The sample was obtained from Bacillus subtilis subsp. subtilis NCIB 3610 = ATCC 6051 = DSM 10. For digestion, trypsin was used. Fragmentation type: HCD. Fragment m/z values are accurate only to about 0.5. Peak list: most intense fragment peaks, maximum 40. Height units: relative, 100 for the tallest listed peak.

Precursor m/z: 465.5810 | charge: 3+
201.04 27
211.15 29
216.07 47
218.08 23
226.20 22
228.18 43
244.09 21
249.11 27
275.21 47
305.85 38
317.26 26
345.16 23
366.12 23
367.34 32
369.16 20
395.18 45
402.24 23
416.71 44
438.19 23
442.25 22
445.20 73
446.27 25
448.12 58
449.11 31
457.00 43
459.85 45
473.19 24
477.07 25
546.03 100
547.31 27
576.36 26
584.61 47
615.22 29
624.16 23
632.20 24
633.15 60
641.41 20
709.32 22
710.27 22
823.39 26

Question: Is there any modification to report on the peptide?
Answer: Negative.

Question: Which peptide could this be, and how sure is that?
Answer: LNTNENYTGLKK
Confidence: confident
Alternative assignments: none

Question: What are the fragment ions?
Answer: 228.18 is b2, 275.21 is y2, 445.20 is y4, 446.27 is y4 isotope, 459.85 is p-H2O+++, 477.07 is y8++, 546.03 is y5, 584.61 is y10++, 641.41 is y11++, 709.32 is y6, 823.39 is y7

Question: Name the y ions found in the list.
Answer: y2, y4, y5, y6, y7, y8, y10 and y11.

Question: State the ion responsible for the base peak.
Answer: The signal at m/z 546.03 is annotated y5: the last 5 residues (TGLKK), charge 1+.

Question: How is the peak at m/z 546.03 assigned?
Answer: m/z 546.03 corresponds to y5, i.e. the last 5 residues (TGLKK), charge 1+.